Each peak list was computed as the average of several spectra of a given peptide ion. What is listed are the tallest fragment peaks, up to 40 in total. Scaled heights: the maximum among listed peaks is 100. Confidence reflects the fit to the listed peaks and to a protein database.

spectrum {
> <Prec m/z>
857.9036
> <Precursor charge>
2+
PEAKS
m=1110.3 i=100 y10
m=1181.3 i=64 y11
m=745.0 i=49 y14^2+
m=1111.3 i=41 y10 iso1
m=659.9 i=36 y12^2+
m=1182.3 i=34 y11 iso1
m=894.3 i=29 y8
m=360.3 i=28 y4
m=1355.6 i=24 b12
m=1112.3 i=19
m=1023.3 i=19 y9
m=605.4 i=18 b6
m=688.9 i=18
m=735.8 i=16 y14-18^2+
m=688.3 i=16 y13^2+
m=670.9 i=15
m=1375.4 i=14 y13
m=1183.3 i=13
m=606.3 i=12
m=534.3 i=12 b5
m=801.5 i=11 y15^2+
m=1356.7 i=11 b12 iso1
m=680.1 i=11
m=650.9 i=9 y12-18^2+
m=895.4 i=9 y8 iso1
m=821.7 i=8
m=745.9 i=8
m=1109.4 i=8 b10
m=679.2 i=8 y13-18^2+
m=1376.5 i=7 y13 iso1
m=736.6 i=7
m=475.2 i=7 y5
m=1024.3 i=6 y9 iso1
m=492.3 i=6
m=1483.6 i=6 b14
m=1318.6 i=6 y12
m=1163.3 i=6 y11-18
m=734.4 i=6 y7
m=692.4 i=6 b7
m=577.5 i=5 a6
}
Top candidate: LLLGHASEC(cam)QMDGAGR (prob. 99%)
Formula: C69H115N23O24S2; Intensity explained: 84%; Cleavages seen: 13 of 15; Protein match: Transcriptional regulator MraZ (mraZ, P22186); Organism: Escherichia coli; Residues the ladder does not order: G13-A14, G15-R16

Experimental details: Origin (species): Escherichia coli. Fragmentation was done with CID. Fragment m/z values are accurate only to about 0.5.